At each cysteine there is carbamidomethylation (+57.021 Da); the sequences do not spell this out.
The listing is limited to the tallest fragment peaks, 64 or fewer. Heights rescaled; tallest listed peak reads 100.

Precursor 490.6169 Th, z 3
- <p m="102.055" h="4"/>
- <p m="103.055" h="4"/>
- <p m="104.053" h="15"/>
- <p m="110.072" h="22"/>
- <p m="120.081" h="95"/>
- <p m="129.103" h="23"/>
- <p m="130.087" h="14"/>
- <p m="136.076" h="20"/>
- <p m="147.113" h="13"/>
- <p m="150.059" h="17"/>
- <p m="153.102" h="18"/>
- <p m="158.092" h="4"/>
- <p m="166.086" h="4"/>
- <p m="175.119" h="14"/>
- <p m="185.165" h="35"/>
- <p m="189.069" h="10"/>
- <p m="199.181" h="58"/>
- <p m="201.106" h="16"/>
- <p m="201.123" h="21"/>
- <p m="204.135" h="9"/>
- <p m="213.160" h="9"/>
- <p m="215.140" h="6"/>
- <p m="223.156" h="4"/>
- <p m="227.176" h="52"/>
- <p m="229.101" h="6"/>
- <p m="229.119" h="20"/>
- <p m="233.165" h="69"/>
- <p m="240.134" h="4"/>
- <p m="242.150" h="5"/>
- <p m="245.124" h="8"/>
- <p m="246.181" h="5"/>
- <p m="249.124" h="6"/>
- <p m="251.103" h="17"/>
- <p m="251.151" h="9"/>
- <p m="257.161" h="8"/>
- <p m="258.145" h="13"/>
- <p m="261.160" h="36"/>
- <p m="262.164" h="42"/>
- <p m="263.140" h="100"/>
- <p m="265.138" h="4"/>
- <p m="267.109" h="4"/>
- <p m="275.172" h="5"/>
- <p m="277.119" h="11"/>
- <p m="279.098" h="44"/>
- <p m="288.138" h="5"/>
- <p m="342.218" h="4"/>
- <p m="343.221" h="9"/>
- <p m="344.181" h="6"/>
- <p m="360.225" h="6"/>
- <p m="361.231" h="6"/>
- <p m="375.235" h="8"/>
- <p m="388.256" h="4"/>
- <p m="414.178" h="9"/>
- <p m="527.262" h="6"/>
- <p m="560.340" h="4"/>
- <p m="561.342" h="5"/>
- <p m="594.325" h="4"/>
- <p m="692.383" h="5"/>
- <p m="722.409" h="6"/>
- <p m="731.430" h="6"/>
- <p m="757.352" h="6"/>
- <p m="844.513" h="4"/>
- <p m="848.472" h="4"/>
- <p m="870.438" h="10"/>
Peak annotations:
147.113,y1 +K
275.172,y2 +Q
388.256,y3 +I
731.430,y6 +TEI
844.513,y7 +L
213.160,b2 +VL
360.225,b3 +F
129.103,y1-H2O
130.087,y1-NH3
257.161,y2-H2O
258.145,y2-NH3
342.218,b3-H2O
185.165,a2
344.181,LTE internal
414.178,FEH internal
527.262,LFEH internal
102.055,imm(E)
110.072,imm(H)
120.081,imm(F)
Putative peptide: VLFEHLTEIIQK
How sure: 99%
Theoretical neutral mass: 1468.8290 Da | Precursor mass error: -0.1 ppm | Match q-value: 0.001 | Order not shown by the fragments: V1-L2, E4-H5, T7-I9

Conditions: Organism: Staphylococcus aureus. Conditions of this sample: strain: SA191REV (sequence type 239); material: cells; medium: LB. Peptides were produced with trypsin as the protease. Acquired on Q Exactive HF.